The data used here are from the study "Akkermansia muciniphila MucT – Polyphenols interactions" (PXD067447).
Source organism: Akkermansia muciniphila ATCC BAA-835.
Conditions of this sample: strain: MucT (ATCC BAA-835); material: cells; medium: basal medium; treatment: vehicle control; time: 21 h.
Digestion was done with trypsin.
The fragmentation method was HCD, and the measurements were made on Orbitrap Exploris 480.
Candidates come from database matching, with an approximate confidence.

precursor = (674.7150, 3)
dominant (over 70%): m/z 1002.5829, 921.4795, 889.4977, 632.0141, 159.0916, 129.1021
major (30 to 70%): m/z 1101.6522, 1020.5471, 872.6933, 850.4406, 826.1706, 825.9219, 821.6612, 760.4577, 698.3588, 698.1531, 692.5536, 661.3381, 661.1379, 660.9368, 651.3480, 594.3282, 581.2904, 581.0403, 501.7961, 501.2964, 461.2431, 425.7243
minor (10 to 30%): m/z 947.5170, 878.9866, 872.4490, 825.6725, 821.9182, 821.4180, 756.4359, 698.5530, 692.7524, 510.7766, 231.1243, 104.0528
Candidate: KHAEEALAAVLESIKEGVK (0.90)
Mods: none
Molecular formula: C89H152N24O29
Monoisotopic mass: 2021.1157 Da
Precursor mass error: +3.7 ppm
Intensity explained: 48%
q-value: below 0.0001
Source protein: Histone family protein DNA-binding protein (Amuc_1896, B2UNJ4)
Residues: 21-39
Fragment annotation:
mz,ion
1002.5829,y_9
889.4977,y_8
921.4795,b_9
632.0141,y_18³⁺
129.1021,y_1-H2O
760.4577,y_7
461.2431,b_9²⁺
1020.5471,b_10
501.7961,y_9²⁺
425.7243,b_8²⁺
850.4406,b_8
1101.6522,y_10
878.9866,y_17²⁺
947.5170,y_18²⁺
510.7766,b_10²⁺